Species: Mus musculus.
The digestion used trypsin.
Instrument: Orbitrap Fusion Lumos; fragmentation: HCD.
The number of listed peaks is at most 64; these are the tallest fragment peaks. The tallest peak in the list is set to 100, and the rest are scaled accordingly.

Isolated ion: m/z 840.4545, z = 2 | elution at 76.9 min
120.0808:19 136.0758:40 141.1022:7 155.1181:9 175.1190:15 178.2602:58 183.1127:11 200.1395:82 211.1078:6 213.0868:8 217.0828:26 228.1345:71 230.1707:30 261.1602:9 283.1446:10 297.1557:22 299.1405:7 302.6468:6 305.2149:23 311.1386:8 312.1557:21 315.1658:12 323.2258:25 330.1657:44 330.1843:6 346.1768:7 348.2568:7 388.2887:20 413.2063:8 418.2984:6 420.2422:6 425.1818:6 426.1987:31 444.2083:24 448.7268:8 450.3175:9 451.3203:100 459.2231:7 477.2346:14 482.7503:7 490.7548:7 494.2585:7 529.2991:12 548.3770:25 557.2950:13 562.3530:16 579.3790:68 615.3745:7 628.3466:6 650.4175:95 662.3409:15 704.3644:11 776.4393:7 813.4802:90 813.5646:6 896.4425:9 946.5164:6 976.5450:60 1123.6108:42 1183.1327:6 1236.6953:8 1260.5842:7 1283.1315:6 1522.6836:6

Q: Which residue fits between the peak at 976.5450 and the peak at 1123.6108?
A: The match is phenylalanine (F): gap 147.0658, residue mass 147.0684.

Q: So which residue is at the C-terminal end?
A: K = lysine.

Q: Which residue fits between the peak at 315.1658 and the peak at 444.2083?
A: Gap of 129.0425 observed, consistent with residue mass 129.0426 for glutamate (E).

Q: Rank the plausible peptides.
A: NISELFYYAQK(+304.21) 99%

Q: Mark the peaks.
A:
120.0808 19 F immonium
136.0758 40 Y immonium
141.1022 7 unassigned
155.1181 9 unassigned
175.1190 15 unassigned
178.2602 58 unassigned
183.1127 11 unassigned
200.1395 82 a2
211.1078 6 b2-NH3
213.0868 8 unassigned
217.0828 26 int SE
228.1345 71 b2
230.1707 30 unassigned
261.1602 9 int LF
283.1446 10 int FY-CO
297.1557 22 b3-H2O
299.1405 7 unassigned
302.6468 6 unassigned
305.2149 23 tag ion
311.1386 8 int FY
312.1557 21 int ISE-H2O
315.1658 12 b3
323.2258 25 unassigned
330.1657 44 int ISE
330.1843 6 unassigned
346.1768 7 unassigned
348.2568 7 unassigned
388.2887 20 unassigned
413.2063 8 unassigned
418.2984 6 unassigned
420.2422 6 unassigned
425.1818 6 unassigned
426.1987 31 b4-H2O
444.2083 24 b4
448.7268 8 unassigned
450.3175 9 unassigned
451.3203 100 y1
459.2231 7 unassigned
477.2346 14 int SELF
482.7503 7 unassigned
490.7548 7 unassigned
494.2585 7 unassigned
529.2991 12 a5
548.3770 25 unassigned
557.2950 13 b5
562.3530 16 y2-NH3
579.3790 68 y2
615.3745 7 unassigned
628.3466 6 unassigned
650.4175 95 y3
662.3409 15 unassigned
704.3644 11 b6
776.4393 7 unassigned
813.4802 90 y4
813.5646 6 unassigned
896.4425 9 unassigned
946.5164 6 unassigned
976.5450 60 y5
1123.6108 42 y6
1183.1327 6 unassigned
1236.6953 8 y7
1260.5842 7 unassigned
1283.1315 6 unassigned
1522.6836 6 unassigned

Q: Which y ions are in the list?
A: y1, y2, y3, y4, y5, y6 and y7.